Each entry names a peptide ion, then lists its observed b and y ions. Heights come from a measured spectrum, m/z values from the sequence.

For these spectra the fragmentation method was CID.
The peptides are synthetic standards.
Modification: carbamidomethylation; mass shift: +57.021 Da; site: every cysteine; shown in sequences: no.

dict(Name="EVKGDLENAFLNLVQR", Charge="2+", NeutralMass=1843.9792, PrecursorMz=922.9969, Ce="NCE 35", peakList=[(303.178, 166, "y2"), (402.246, 333, "y3"), (414.235, 166, "b4"), (515.330, 333, "y4"), (529.262, 166, "b5"), (629.373, 833, "y5"), (642.346, 83, "b6"), (742.457, 833, "y6"), (744.894, 166, "y13^2"), (771.388, 166, "b7"), (885.431, 83, "b8"), (889.525, 999, "y7"), (956.468, 83, "b9"), (960.562, 583, "y8"), (1074.605, 916, "y9"), (1103.537, 83, "b10"), (1203.648, 500, "y10"), (1216.621, 166, "b11"), (1316.732, 333, "y11"), (1431.759, 83, "y12"), (1488.781, 416, "y13")])

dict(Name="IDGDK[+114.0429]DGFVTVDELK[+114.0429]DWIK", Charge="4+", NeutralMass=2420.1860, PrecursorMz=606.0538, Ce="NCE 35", peakList=[(229.118, 110, "b2"), (260.197, 30, "y2"), (286.140, 10, "b3"), (379.669, 50, "b6^2"), (387.536, 30, "y8^3"), (401.167, 50, "b4"), (402.224, 60, "y5^2"), (408.180, 50, "b7^2"), (420.559, 10, "y9^3"), (446.276, 90, "y3"), (454.242, 60, "y10^3"), (458.766, 120, "y6^2"), (481.714, 210, "b8^2"), (487.265, 180, "y11^3"), (523.287, 100, "y7^2"), (531.249, 230, "b9^2"), (536.287, 130, "y12^3"), (555.294, 100, "y13^3"), (561.303, 150, "y4"), (580.801, 320, "y8^2"), (581.772, 130, "b10^2"), (593.637, 90, "y14^3"), (620.971, 30, "b15^3"), (630.335, 220, "y9^2"), (631.307, 50, "b11^2"), (643.305, 80, "b5"), (659.313, 20, "b16^3"), (674.349, 110, "y15^3"), (680.859, 999, "y10^2"), (688.820, 90, "b12^2"), (712.692, 90, "y16^3"), (721.339, 40, "b17^3"), (730.393, 899, "y11^2"), (731.699, 719, "y17^3"), (753.341, 100, "b13^2"), (758.332, 130, "b6"), (759.034, 90, "b18^3"), (770.041, 480, "y18^3"), (803.441, 160, "y5"), (803.927, 140, "y12^2"), (809.883, 140, "b14^2"), (815.353, 140, "b7"), (832.438, 110, "y13^2"), (889.952, 40, "y14^2"), (916.525, 30, "y6"), (962.421, 100, "b8"), (988.466, 20, "b16^2"), (1011.021, 10, "y15^2"), (1061.490, 20, "b9"), (1081.505, 50, "b17^2"), (1160.595, 20, "y8")])

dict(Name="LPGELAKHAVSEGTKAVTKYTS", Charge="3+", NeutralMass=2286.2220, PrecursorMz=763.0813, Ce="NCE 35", peakList=[(300.155, 39, "y5^2"), (370.161, 59, "y3"), (397.208, 176, "b4"), (423.745, 20, "b8^2"), (449.256, 39, "y8^2"), (459.264, 78, "b9^2"), (498.256, 98, "y4"), (499.779, 59, "y9^2"), (508.798, 333, "b10^2"), (510.292, 137, "b5"), (528.290, 235, "y10^2"), (552.314, 78, "b11^2"), (581.329, 118, "b6"), (592.812, 39, "y11^2"), (599.304, 235, "y5"), (616.835, 157, "b12^2"), (636.328, 176, "y12^2"), (645.346, 157, "b13^2"), (685.862, 333, "y13^2"), (695.870, 255, "b14^2"), (698.372, 196, "y6"), (709.424, 411, "b7"), (721.380, 176, "y14^2"), (769.409, 98, "y7"), (789.910, 510, "y15^2"), (795.436, 294, "b16^2"), (844.970, 608, "b17^2"), (846.483, 137, "b8"), (853.957, 196, "y16^2"), (889.476, 392, "y17^2"), (895.494, 274, "b18^2"), (897.504, 176, "y8"), (917.520, 137, "b9"), (946.018, 216, "y18^2"), (959.541, 999, "b19^2"), (998.552, 118, "y9"), (1010.539, 157, "y19^2"), (1016.589, 196, "b10"), (1039.050, 686, "y20^2"), (1041.073, 549, "b20^2"), (1055.573, 137, "y10"), (1087.576, 196, "y21^2"), (1091.597, 39, "b21^2"), (1103.621, 39, "b11"), (1184.616, 39, "y11"), (1232.663, 137, "b12"), (1271.648, 98, "y12"), (1289.685, 20, "b13"), (1370.716, 20, "y13"), (1390.733, 20, "b14"), (1578.812, 20, "y15")])

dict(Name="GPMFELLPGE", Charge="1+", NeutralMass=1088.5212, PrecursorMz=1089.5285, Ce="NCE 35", peakList=[(562.233, 30, "b5"), (657.345, 70, "y6"), (675.317, 120, "b6"), (788.401, 999, "b7"), (804.414, 10, "y7"), (885.454, 30, "b8"), (942.475, 50, "b9"), (1032.507, 30, "y9")])

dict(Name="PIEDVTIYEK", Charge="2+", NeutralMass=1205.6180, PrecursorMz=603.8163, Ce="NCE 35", peakList=[(211.144, 120, "b2"), (276.155, 20, "y2"), (340.187, 80, "b3"), (439.219, 120, "y3"), (455.214, 130, "b4"), (498.748, 10, "y8^2"), (552.303, 60, "y4"), (554.282, 70, "b5"), (555.290, 40, "y9^2"), (653.350, 200, "y5"), (655.330, 30, "b6"), (752.419, 140, "y6"), (768.414, 20, "b7"), (867.446, 260, "y7"), (931.477, 20, "b8"), (996.488, 999, "y8"), (1060.520, 20, "b9"), (1109.573, 120, "y9")])

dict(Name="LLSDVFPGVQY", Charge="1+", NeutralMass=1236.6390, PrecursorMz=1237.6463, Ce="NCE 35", peakList=[(563.282, 999, "y5"), (675.371, 60, "b6"), (710.351, 370, "y6"), (772.424, 10, "b7"), (809.419, 20, "y7"), (829.445, 60, "b8"), (928.514, 639, "b9"), (1011.478, 40, "y9"), (1056.572, 350, "b10")])

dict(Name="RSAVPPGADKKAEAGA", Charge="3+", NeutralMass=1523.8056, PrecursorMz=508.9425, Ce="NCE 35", peakList=[(218.114, 20, "y3"), (244.140, 10, "b2"), (256.153, 80, "b5^2"), (304.679, 10, "b6^2"), (315.178, 50, "b3"), (333.190, 50, "b7^2"), (337.695, 110, "y7^2"), (368.709, 30, "b8^2"), (395.209, 60, "y8^2"), (414.246, 999, "b4"), (418.193, 20, "y5"), (426.222, 30, "b9^2"), (430.727, 110, "y9^2"), (459.238, 50, "y10^2"), (490.270, 160, "b10^2"), (546.288, 70, "y6"), (554.317, 50, "b11^2"), (556.291, 500, "y12^2"), (589.836, 120, "b12^2"), (605.825, 20, "y13^2"), (641.344, 30, "y14^2"), (654.357, 190, "b13^2"), (665.373, 120, "b7"), (674.383, 70, "y7"), (684.859, 50, "y15^2"), (689.875, 100, "b14^2"), (718.386, 70, "b15^2"), (736.410, 40, "b8"), (789.410, 90, "y8"), (851.437, 110, "b9"), (860.447, 30, "y9"), (917.469, 110, "y10"), (979.532, 10, "b10"), (1014.521, 120, "y11")])

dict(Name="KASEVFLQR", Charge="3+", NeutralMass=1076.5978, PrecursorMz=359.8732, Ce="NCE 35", peakList=[(175.119, 170, "y1"), (208.634, 190, "y3^2"), (258.145, 100, "b5^2"), (282.169, 679, "y4^2"), (287.171, 10, "b3"), (303.178, 350, "y2"), (331.679, 420, "b6^2"), (388.221, 320, "b7^2"), (416.262, 999, "y3"), (452.250, 70, "b8^2"), (475.259, 30, "y8^2"), (515.282, 749, "b5"), (563.330, 320, "y4"), (662.398, 220, "y5")])

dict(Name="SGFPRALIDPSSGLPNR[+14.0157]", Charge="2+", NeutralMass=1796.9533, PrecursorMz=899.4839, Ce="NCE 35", peakList=[(545.283, 10, "b5"), (657.368, 10, "y6"), (753.923, 10, "y14^2"), (827.457, 20, "y15^2"), (841.453, 969, "y8"), (842.488, 390, "b8"), (855.968, 20, "y16^2"), (956.480, 30, "y9"), (957.515, 999, "b9"), (1069.564, 10, "y10"), (1253.685, 20, "y12"), (1398.738, 30, "b14"), (1609.833, 10, "b16")])